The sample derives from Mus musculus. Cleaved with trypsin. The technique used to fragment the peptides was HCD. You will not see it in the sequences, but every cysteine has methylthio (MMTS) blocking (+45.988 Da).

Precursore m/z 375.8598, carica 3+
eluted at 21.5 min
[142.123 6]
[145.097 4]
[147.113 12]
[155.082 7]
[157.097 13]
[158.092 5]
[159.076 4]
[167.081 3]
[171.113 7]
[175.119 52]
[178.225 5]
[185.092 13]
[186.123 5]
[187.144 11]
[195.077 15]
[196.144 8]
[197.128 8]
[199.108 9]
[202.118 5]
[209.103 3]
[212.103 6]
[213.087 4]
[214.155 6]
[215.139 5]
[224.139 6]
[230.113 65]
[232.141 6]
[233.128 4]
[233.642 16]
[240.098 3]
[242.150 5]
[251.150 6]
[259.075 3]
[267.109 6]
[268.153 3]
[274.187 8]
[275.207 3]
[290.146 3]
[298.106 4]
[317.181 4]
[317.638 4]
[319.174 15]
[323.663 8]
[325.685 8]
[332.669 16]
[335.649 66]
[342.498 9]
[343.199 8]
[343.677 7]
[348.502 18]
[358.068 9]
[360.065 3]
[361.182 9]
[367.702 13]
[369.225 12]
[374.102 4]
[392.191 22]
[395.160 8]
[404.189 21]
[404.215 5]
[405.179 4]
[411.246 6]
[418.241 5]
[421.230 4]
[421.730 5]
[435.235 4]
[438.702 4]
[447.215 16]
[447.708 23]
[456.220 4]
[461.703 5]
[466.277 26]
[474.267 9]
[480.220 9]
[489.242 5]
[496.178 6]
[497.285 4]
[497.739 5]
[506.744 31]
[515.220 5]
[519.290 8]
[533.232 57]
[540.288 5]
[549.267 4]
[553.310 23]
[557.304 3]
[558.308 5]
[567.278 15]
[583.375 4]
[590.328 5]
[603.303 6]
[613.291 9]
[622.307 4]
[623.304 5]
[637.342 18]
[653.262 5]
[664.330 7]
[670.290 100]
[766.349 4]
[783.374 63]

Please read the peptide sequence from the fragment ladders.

The precursor ion at m/z 375.8598 carries charge 3+, so its neutral mass is 1124.558 Da.

From the C-terminus, the y series, with water plus one proton (19.018) as its origin:
y1 175.119: +156.101 = R
y2 290.146: +115.027 = D
y3 404.189: +114.043 = N
y4 533.232: +129.043 = E
y5 670.290: +137.058 = H
y6 783.374: +113.084 = L/I
Last y -> MH+ (whole peptide): 342.19 = possibly R + W

Reading from the N-terminal end, the b series starts at a proton (1.007):
b2 215.139: +214.132 = possibly L/I + T
b3 343.199: +128.060 = Q

Reading, N- to C-terminus: [214.132 Da]QLHENDR (unresolved stretches are given as masses). Mass does not tell L from I, so L stands for either.

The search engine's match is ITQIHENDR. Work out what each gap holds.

- IT: calculated 214.132, observed 214.132
Peptide mass: 1124.557 Da (calculated).

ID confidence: 99%
Identified fragments: 670.290 = y5; 335.649 = y5^2; 230.113 = internal TQ; 783.374 = y6; 533.232 = y4; 175.119 = y1; 506.744 = y8^2; 447.708 = y7-NH3^2; 392.191 = y6^2; 404.189 = y3; 447.215 = y7-H2O^2; 187.144 = a2; 343.199 = b3; 197.128 = b2-H2O; 267.109 = internal HE; 251.150 = internal IH; 214.155 = internal QI-CO; 212.103 = internal TQ-H2O; 496.178 = internal HEND; 158.092 = y1-NH3; 653.262 = y5-NH3; 215.139 = b2; 242.150 = internal QI; 202.118 = internal TQ-CO; 497.739 = y8-H2O^2; 515.220 = y4-H2O; 456.220 = y7^2; 766.349 = y6-NH3; 290.146 = y2